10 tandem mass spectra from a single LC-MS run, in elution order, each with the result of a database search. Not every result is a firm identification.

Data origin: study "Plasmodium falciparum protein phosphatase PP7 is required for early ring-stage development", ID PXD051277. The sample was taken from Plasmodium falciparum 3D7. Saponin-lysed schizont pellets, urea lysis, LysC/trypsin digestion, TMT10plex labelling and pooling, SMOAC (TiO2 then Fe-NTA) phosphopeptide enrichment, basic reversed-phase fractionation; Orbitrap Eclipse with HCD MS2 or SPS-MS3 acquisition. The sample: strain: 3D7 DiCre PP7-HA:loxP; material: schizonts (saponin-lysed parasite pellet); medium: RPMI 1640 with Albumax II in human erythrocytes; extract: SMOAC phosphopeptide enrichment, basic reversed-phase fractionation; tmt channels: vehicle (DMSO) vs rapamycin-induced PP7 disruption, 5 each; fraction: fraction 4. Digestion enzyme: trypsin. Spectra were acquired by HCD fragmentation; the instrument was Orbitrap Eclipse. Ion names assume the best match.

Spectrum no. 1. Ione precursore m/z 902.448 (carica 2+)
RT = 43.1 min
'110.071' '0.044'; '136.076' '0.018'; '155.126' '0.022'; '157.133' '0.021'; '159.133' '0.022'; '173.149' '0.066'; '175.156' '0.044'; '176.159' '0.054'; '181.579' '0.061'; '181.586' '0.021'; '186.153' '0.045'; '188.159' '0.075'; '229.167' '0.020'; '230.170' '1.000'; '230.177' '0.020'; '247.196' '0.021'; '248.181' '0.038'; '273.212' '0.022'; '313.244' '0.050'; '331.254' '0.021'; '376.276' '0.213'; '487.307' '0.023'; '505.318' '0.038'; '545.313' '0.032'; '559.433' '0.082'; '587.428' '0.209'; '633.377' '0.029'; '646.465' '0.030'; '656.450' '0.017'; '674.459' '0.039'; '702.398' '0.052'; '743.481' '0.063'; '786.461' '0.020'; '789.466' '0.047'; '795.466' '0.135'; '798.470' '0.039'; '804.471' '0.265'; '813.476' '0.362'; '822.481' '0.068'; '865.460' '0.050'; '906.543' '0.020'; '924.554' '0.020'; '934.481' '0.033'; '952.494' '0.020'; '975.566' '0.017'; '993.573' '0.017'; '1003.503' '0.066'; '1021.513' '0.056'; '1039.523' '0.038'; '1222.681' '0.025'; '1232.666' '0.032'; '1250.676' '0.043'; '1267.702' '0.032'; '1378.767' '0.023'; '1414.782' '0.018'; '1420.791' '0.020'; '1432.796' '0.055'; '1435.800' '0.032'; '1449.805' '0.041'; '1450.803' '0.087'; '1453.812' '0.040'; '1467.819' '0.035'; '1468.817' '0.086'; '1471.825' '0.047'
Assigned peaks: {"imm Y": 136.076, "cleaved tag": 230.170, "y_1+": 376.276, "y_2-H2O+": 487.307, "y_2+": 505.318, "a_1+": 559.433, "b_1+": 587.428, "y_3+": 633.377, "a_2+": 646.465, "b_2-H2O+": 656.450, "b_2+": 674.459, "y_4-H3PO4+": 702.398, "b_3-H3PO4+": 743.481, "y_5-H3PO4+": 865.460, "b_4-H3PO4+": 906.543}
Ranked matches:
- [+229.1629]-K[+229.1629]SS[+79.9663]YS[+79.9663]QEK[+229.1629] (uncertain)
- [+229.1629]-K[+229.1629]S[+79.9663]SYS[+79.9663]QEK[+229.1629] (uncertain)
These differ only in where the modification sits.
Protein match: Uncharacterized protein (PF3D7_0813000, A0A5K1K7Z9) | Location: 108-115 | Precursor neutral mass: 1802.881 Da

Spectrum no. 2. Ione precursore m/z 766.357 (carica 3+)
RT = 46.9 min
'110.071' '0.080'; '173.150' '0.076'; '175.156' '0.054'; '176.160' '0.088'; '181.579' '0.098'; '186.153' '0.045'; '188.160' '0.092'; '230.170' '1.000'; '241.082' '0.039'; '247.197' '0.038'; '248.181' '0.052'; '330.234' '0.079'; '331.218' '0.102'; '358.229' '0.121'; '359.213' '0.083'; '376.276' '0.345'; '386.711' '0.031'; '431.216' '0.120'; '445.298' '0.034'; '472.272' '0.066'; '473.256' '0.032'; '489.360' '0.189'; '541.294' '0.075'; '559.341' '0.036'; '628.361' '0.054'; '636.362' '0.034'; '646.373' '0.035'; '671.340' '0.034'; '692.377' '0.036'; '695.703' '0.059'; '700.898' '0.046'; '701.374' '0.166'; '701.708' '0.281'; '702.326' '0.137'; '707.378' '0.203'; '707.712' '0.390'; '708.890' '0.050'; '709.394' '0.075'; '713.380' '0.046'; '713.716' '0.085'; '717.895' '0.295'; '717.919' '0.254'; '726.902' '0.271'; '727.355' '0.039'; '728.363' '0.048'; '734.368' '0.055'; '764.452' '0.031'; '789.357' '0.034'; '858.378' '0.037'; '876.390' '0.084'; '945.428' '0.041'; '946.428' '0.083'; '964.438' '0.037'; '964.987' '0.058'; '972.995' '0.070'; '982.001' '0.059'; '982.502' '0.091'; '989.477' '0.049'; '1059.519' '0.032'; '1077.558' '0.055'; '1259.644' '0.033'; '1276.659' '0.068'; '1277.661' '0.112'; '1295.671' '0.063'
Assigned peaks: {"cleaved tag": 230.170, "a_1+": 331.218, "b_1+": 359.213, "y_1+": 376.276, "y_2-H3PO4+": 445.298, "b_2+": 473.256, "y_3-H3PO4+": 559.341, "y_4-H3PO4+": 646.373, "b_4+": 702.326, "b_5+": 789.357, "b_6-H2O+": 858.378, "b_6+": 876.390, "b_7+": 989.477}
Ranked matches:
- [+229.1629]-ENNDSSIQS[+79.9663]IRSNS[+79.9663]K[+229.1629] (favoured)
- [+229.1629]-ENNDSSIQS[+79.9663]IRS[+79.9663]NSK[+229.1629] (outside chance)
- [+229.1629]-ENNDSSIQSIRS[+79.9663]NS[+79.9663]K[+229.1629] (outside chance)
These differ only in where the modification sits.
Protein match: Coronin (PF3D7_1251200, Q8I4S2) | Location: 525-539 | Precursor neutral mass: 2296.049 Da

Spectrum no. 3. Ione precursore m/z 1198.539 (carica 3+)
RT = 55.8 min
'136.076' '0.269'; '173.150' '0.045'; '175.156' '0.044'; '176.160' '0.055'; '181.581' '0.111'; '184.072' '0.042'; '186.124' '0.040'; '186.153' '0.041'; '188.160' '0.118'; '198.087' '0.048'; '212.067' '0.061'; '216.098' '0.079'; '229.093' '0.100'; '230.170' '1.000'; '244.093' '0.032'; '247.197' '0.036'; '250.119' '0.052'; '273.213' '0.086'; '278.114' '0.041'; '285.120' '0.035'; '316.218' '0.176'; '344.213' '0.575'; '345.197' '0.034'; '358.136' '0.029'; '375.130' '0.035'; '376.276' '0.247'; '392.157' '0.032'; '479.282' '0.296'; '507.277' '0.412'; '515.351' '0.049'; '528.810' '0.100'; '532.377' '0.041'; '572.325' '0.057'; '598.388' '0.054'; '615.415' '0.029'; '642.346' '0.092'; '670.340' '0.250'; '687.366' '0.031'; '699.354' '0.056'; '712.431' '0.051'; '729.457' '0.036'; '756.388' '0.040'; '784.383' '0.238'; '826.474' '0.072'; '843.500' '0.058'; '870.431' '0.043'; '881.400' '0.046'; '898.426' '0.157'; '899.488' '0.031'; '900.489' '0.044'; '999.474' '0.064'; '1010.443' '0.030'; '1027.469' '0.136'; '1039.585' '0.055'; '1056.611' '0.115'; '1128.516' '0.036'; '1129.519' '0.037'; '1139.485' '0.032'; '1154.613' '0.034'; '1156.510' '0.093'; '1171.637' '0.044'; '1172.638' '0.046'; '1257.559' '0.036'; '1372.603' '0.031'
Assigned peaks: {"imm Y": 136.076, "internal TN-H2O": 198.087, "internal TN": 216.098, "internal NN": 229.093, "cleaved tag": 230.170, "internal NE": 244.093, "internal YN-CO": 250.119, "internal YN": 278.114, "a_1+": 316.218, "b_1+": 344.213, "internal NNE": 358.136, "y_1+": 376.276, "internal YNN": 392.157, "a_2+": 479.282, "b_2+": 507.277, "y_2-NH3+": 515.351, "y_2+": 532.377, "y_3-CH4SO+": 615.415, "a_3+": 642.346, "b_3+": 670.340, "y_4-CH4SO+": 729.457, "a_4+": 756.388, "b_4+": 784.383, "y_5-CH4SO+": 843.500, "a_5+": 870.431, "b_5-NH3+": 881.400, "b_5+": 898.426, "a_6+": 999.474, "b_6-NH3+": 1010.443, "b_6+": 1027.469, "y_7-CH4SO+": 1056.611, "a_7+": 1128.516, "a_7+ isotope": 1129.519, "b_7-NH3+": 1139.485, "b_7+": 1156.510, "y_8-CH4SO+": 1171.637, "y_8-CH4SO+ isotope": 1172.638, "b_8+": 1257.559}
Ranked matches:
- [+229.1629]-NYYNNEETNNYQS[+79.9663]SNTIDNVNNM[+15.9949]RK[+229.1629] (outside chance)
- [+229.1629]-NYYNNEETNNYQSS[+79.9663]NTIDNVNNM[+15.9949]RK[+229.1629] (outside chance)
- [+229.1629]-NYYNNEETNNY[+79.9663]QSSNTIDNVNNM[+15.9949]RK[+229.1629] (outside chance)
- [+229.1629]-NYYNNEETNNYQSSNT[+79.9663]IDNVNNM[+15.9949]RK[+229.1629] (outside chance)
These differ only in where the modification sits.
Protein match: Intron-binding protein aquarius, putative (PF3D7_1352700, Q8IDH3) | Location: 1058-1082 | Precursor neutral mass: 3592.595 Da

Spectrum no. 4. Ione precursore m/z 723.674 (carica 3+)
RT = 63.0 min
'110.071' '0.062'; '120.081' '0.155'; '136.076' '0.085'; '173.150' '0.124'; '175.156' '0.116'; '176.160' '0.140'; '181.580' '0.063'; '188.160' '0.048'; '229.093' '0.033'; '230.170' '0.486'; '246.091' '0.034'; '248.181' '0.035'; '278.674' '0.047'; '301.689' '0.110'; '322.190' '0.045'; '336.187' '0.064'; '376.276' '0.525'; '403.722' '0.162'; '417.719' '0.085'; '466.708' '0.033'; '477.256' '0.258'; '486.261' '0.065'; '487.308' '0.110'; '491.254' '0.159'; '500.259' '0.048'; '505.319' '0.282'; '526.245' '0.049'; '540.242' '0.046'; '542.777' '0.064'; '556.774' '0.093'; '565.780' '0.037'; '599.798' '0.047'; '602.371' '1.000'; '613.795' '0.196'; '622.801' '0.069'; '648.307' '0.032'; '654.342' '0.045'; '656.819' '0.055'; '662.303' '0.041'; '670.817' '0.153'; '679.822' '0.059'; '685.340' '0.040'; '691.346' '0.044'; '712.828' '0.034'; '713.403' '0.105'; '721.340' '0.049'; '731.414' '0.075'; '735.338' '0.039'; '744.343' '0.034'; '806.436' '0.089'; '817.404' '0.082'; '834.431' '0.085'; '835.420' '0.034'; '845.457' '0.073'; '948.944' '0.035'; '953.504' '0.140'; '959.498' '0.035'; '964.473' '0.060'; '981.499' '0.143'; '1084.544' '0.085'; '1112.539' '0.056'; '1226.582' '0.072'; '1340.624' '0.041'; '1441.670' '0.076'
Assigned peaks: {"imm F": 120.081, "imm Y": 136.076, "internal NN": 229.093, "cleaved tag": 230.170, "internal MN": 246.091, "y_3++": 301.689, "b_4-H3PO4++": 336.187, "y_1+": 376.276, "b_5-H3PO4++": 417.719, "b_5++": 466.708, "y_2-H2O+": 487.308, "b_6-H3PO4++": 491.254, "y_2+": 505.319, "b_6++": 540.242, "b_7-H3PO4++": 556.774, "y_3+": 602.371, "b_8-H3PO4++": 613.795, "b_9-H3PO4++": 670.817, "y_4-H2O+": 713.403, "y_4+": 731.414, "b_10-H3PO4++": 735.338, "b_5-H3PO4+": 834.431, "y_5+": 845.457, "y_6+": 959.498, "b_6-H3PO4+": 981.499, "b_7-H3PO4+": 1112.539, "b_8-H3PO4+": 1226.582, "b_9-H3PO4+": 1340.624}
Ranked matches:
- [+229.1629]-S[+79.9663]RESYFMNNEPEK[+229.1629] (favoured)
- [+229.1629]-SRES[+79.9663]YFMNNEPEK[+229.1629] (outside chance)
These differ only in where the modification sits.
Protein match: Alpha/beta-hydrolase, putative (PF3D7_1328500, A0A5K1K859) | Location: 282-294 | Precursor neutral mass: 2168.000 Da

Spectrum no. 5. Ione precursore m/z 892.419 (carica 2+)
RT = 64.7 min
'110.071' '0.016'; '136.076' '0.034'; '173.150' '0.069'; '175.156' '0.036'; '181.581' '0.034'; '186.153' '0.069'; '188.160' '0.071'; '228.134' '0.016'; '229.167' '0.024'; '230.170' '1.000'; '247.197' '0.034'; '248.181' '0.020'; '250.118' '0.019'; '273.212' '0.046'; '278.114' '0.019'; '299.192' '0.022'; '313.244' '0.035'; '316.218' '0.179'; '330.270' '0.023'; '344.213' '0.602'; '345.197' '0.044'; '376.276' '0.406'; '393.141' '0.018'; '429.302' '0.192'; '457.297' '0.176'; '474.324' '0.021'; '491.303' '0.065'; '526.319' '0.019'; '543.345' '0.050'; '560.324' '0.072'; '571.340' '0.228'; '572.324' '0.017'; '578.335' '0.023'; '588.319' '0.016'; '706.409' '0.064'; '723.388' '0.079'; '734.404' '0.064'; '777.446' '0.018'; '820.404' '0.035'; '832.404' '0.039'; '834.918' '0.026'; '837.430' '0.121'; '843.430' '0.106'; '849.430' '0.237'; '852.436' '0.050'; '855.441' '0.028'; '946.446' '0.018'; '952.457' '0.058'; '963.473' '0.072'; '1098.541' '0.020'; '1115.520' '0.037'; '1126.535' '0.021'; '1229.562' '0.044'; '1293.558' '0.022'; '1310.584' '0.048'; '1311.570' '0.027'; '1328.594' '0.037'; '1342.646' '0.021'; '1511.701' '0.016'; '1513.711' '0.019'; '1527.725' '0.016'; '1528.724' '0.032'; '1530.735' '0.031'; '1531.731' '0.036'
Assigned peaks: {"imm Y": 136.076, "internal IN": 228.134, "cleaved tag": 230.170, "internal NY-CO": 250.118, "internal NY": 278.114, "a_1+": 316.218, "b_1+": 344.213, "y_1+": 376.276, "internal NYD": 393.141, "a_2+": 429.302, "b_2+": 457.297, "y_2+": 491.303, "a_3+": 543.345, "y_3-H3PO4+": 560.324, "b_3+": 571.340, "a_4+": 706.409, "y_4-H3PO4+": 723.388, "b_4+": 734.404, "b_5-NH3+": 832.404, "y_5-H3PO4+": 837.430, "precursor-H3PO4++": 843.430, "b_5+": 849.430, "b_6-NH3+": 946.446, "y_6-H3PO4+": 952.457, "b_6+": 963.473, "a_7+": 1098.541, "y_7-H3PO4+": 1115.520, "b_7+": 1126.535, "y_8-H3PO4+": 1229.562, "b_9-H3PO4+": 1310.584, "y_9-H3PO4+": 1342.646}
Ranked matches:
- [+229.1629]-NINYDNYS[+79.9663]DK[+229.1629] (secure)
Calculated mass: 1782.8231 Da | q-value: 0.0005 | Protein match: Transcription elongation factor SPT6, putative (PF3D7_1406200, Q8IM32) | Location: 1807-1816 | Precursor neutral mass: 1782.823 Da

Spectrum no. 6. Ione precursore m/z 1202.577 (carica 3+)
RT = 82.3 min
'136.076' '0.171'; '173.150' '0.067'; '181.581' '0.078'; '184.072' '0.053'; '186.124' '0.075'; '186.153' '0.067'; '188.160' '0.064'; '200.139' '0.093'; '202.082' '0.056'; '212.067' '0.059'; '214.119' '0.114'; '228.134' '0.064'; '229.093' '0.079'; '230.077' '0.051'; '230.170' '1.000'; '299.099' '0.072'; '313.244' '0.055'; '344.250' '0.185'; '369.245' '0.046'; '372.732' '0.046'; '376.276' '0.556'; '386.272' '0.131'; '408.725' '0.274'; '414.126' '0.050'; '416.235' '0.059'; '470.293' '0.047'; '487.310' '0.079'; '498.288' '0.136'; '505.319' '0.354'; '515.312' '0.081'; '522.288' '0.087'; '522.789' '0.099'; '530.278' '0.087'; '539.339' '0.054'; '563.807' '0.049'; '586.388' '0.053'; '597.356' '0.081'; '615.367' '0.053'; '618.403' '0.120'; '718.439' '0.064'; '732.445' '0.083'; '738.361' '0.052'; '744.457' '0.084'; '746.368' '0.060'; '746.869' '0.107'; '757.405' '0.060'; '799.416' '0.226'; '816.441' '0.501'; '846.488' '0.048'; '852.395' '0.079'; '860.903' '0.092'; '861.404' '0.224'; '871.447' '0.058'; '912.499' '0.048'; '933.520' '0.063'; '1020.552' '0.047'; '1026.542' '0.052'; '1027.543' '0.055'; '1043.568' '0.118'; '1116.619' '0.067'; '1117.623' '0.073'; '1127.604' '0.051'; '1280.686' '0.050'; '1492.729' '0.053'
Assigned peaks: {"imm Y": 136.076, "internal NS-H2O": 184.072, "internal VN-CO": 186.124, "internal LN-CO": 200.139, "internal NS": 202.082, "internal VN": 214.119, "internal LN": 228.134, "internal NN": 229.093, "internal DN": 230.077, "cleaved tag": 230.170, "y_1+": 376.276, "b_1+": 386.272, "b_5++": 408.725, "y_2-H2O+": 487.310, "b_2-NH3+": 498.288, "y_2+": 505.319, "b_2+": 515.312, "b_7++": 522.288, "b_7++ isotope": 522.789, "b_8-H3PO4++": 563.807, "a_3+": 586.388, "b_3-NH3+": 597.356, "y_3+": 618.403, "y_4+": 732.445, "b_11-H3PO4++": 746.368, "b_11-H3PO4++ isotope": 746.869, "b_5-NH3+": 799.416, "b_5+": 816.441, "y_5+": 846.488, "b_13-H3PO4++": 860.903, "b_6-NH3+": 912.499, "y_6+": 933.520, "y_7+": 1020.552, "b_7-NH3+": 1026.542, "b_7-NH3+ isotope": 1027.543, "b_7+": 1043.568}
Ranked matches:
- [+229.1629]-REVSDLNT[+79.9663]YSDNDVNVNINNSSNNIEK[+229.1629] (favoured)
- [+229.1629]-REVSDLNTYS[+79.9663]DNDVNVNINNSSNNIEK[+229.1629] (outside chance)
These differ only in where the modification sits.
Protein match: GPN-loop GTPase 1 (PF3D7_1201500, Q8I630) | Location: 105-131 | Precursor neutral mass: 3604.709 Da

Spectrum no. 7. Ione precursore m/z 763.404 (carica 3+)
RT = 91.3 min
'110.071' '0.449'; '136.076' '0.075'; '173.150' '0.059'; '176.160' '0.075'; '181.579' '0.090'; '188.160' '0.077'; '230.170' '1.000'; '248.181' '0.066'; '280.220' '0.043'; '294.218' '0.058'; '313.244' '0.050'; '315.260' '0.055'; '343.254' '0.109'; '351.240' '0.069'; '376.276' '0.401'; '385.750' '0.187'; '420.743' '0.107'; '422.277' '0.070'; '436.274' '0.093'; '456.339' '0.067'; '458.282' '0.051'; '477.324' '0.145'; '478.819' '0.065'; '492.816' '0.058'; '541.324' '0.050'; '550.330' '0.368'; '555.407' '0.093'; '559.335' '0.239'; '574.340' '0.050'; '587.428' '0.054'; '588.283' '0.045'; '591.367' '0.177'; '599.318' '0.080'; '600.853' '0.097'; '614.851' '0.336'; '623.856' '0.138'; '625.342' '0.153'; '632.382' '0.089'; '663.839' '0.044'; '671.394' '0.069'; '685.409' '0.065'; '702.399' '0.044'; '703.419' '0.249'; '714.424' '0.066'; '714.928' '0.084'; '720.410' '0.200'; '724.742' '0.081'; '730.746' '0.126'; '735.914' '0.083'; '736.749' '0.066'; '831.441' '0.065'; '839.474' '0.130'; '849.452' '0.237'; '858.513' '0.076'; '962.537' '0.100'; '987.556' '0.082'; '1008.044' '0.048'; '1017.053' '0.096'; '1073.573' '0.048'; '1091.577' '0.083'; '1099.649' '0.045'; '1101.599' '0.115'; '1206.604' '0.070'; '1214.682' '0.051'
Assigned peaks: {"cleaved tag": 230.170, "b_1++": 294.218, "b_2++": 351.240, "y_1+": 376.276, "b_3-H3PO4++": 385.750, "b_4-H3PO4++": 436.274, "y_2+": 477.324, "b_5-H3PO4++": 492.816, "b_6-H3PO4++": 550.330, "y_3-NH3+": 574.340, "b_1+": 587.428, "y_3+": 591.367, "b_6++": 599.318, "b_7-H3PO4++": 614.851, "b_7++": 663.839, "b_8-H3PO4++": 671.394, "y_4-H2O+": 702.399, "y_4+": 720.410, "precursor-H3PO4+++": 730.746, "b_9-H3PO4++": 735.914, "y_5-H2O+": 831.441, "y_5+": 849.452, "y_6+": 962.537, "y_7-H2O+": 1073.573, "y_7+": 1091.577, "b_6-H3PO4+": 1099.649, "y_8+": 1206.604}
Ranked matches:
- [+229.1629]-K[+229.1629]NS[+79.9663]TLDEIEENTK[+229.1629] (secure)
Calculated mass: 2287.1917 Da | Protein match: Splicing factor 3B subunit 2, putative (PF3D7_1461600, Q8IKL7) | Location: 43-55 | Precursor neutral mass: 2287.190 Da

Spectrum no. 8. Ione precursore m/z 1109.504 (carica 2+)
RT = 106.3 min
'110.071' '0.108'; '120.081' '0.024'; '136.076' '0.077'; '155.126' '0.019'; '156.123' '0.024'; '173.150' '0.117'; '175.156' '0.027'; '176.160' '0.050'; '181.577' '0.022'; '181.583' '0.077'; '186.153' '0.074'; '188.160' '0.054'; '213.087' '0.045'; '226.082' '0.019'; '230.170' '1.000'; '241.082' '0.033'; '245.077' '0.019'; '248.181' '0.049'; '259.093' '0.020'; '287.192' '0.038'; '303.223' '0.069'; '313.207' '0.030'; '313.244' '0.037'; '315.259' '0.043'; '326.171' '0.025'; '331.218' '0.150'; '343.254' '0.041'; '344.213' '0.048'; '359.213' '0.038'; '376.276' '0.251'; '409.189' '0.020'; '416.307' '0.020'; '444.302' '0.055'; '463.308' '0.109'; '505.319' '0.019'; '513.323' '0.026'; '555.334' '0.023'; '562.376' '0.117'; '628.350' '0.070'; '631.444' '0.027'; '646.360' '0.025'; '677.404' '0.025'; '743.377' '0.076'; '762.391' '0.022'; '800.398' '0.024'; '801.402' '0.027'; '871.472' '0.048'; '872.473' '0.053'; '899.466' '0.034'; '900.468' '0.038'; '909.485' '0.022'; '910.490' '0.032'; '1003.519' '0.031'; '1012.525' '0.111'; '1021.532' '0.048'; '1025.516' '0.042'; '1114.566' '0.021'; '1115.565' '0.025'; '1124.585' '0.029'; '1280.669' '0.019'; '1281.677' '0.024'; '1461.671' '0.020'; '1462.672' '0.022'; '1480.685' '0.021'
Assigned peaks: {"imm Y": 136.076, "cleaved tag": 230.170, "a_1+": 303.223, "b_1+": 331.218, "y_1+": 376.276, "a_2+": 416.307, "b_2+": 444.302, "y_2+": 463.308, "b_3-H3PO4+": 513.323, "y_3+": 562.376, "b_4-H3PO4+": 628.350, "y_4+": 677.404, "b_5-H3PO4+": 743.377, "b_6-H3PO4+": 800.398, "b_7-H3PO4+": 899.466, "b_7-H3PO4+ isotope": 900.468, "y_6-H3PO4+": 909.485}
Ranked matches:
- [+229.1629]-TIS[+79.9663]DDGVVDS[+79.9663]YDVSK[+229.1629] (secure)
Calculated mass: 2216.9897 Da | Protein match: Mannose-6-phosphate isomerase, putative (PF3D7_0801800, Q8IAL6) | Location: 606-620 | Precursor neutral mass: 2216.993 Da

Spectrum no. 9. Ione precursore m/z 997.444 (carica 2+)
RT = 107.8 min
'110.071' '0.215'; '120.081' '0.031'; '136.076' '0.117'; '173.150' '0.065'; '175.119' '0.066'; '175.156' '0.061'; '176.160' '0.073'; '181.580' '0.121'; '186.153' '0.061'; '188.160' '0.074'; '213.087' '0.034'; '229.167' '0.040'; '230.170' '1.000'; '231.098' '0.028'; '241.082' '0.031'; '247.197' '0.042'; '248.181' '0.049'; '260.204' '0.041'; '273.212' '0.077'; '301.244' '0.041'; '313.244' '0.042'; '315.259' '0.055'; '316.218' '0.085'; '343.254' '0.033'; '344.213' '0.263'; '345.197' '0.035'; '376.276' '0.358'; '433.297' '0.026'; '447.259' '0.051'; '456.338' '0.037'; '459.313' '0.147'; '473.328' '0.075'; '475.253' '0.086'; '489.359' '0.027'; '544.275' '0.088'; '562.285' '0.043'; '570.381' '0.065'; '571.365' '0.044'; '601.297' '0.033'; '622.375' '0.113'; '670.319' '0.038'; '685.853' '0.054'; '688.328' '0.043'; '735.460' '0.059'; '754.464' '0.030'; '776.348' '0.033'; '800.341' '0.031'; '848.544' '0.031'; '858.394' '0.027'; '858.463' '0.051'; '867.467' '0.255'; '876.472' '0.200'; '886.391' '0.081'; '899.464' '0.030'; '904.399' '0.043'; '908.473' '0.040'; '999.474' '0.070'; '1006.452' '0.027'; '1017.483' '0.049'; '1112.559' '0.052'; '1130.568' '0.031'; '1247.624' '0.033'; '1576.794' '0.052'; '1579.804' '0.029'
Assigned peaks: {"imm Y": 136.076, "cleaved tag": 230.170, "a_1+": 316.218, "b_1+": 344.213, "y_1+": 376.276, "a_2+": 447.259, "y_2-CH4SO+": 459.313, "b_2+": 475.253, "b_3-H2O+": 544.275, "b_3+": 562.285, "b_4-H2O+": 601.297, "b_5-H3PO4+": 688.328, "b_7-H3PO4+": 904.399, "b_8-H3PO4+": 1017.483, "b_9-H3PO4+": 1130.568}
Ranked matches:
- [+229.1629]-NMSGS[+79.9663]SELLY[+79.9663]M[+15.9949]K[+229.1629] (favoured)
- [+229.1629]-NMSGSS[+79.9663]ELLY[+79.9663]M[+15.9949]K[+229.1629] (outside chance)
- [+229.1629]-NMS[+79.9663]GSSELLY[+79.9663]M[+15.9949]K[+229.1629] (outside chance)
These differ only in where the modification sits.
Protein match: Uncharacterized protein (PF3D7_1021100, Q8IJJ2) | Location: 1368-1379 | Precursor neutral mass: 1992.873 Da

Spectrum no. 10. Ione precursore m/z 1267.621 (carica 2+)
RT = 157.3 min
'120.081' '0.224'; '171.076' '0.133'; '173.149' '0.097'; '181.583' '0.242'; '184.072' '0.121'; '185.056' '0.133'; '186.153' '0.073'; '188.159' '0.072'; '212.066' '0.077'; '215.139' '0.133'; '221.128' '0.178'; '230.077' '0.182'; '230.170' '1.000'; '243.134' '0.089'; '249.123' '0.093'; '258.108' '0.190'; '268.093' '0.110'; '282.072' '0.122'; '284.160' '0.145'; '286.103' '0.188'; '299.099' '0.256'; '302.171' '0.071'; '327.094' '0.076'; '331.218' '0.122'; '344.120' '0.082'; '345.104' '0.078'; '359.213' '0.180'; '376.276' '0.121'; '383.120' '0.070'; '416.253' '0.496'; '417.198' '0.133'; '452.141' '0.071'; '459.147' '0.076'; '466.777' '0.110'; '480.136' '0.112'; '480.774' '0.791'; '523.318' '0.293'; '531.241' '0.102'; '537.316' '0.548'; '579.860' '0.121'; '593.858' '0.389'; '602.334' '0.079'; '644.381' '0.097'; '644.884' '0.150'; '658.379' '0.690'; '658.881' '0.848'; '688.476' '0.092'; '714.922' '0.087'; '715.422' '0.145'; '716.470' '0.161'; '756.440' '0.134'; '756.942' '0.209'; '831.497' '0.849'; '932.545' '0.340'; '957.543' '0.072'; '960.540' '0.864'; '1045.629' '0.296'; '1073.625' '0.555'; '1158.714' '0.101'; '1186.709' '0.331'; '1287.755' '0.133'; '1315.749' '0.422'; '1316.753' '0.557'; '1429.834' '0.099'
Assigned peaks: {"imm F": 120.081, "y_2-H2O+": 215.139, "cleaved tag": 230.170, "y_3-H2O+": 302.171, "a_1+": 331.218, "internal NDN": 344.120, "internal DND": 345.104, "b_1+": 359.213, "y_4-H2O+": 417.198, "internal NDND": 459.147, "y_5-H2O+": 531.241, "internal K[+229.1629]DE": 602.334, "a_2+": 688.476, "b_8++": 714.922, "internal K[+229.1629]DEI": 715.422, "b_2+": 716.470, "b_9-H3PO4++": 756.440, "b_9-H3PO4++ isotope": 756.942, "b_3+": 831.497, "a_4+": 932.545, "b_4+": 960.540, "a_5+": 1045.629, "b_5+": 1073.625, "a_6+": 1158.714, "b_6+": 1186.709, "a_7+": 1287.755, "b_7+": 1315.749, "b_7+ isotope": 1316.753}
Ranked matches:
- [+229.1629]-EK[+229.1629]DEIIEIT[+79.9663]FNDNDSTI (probable)
Calculated mass: 2533.2242 Da | Protein match: Reticulocyte-binding protein homolog 2a (RH2a, Q8IDX6) | Location: 3114-3130 | Precursor neutral mass: 2533.227 Da